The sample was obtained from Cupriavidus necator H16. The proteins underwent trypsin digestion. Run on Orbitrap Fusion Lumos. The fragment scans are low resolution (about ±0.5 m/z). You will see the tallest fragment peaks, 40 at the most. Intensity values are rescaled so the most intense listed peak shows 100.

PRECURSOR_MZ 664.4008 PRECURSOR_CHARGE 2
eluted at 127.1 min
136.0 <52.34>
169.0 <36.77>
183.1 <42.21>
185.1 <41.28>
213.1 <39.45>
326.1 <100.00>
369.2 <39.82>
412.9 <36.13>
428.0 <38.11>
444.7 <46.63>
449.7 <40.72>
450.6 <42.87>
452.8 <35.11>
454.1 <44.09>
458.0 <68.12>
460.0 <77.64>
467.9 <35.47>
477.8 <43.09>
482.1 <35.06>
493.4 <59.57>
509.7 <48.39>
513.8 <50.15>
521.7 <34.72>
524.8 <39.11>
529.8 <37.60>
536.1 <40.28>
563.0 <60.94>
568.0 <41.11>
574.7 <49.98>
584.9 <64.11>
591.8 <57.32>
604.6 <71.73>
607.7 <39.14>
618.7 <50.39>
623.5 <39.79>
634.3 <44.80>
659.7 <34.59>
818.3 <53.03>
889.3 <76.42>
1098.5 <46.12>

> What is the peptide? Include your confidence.
VLLLAALATGETR 99%

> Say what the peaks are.
185.1 = a2, 213.1 = b2, 326.1 = b3, 634.3 = y6, 818.3 = y8, 889.3 = y9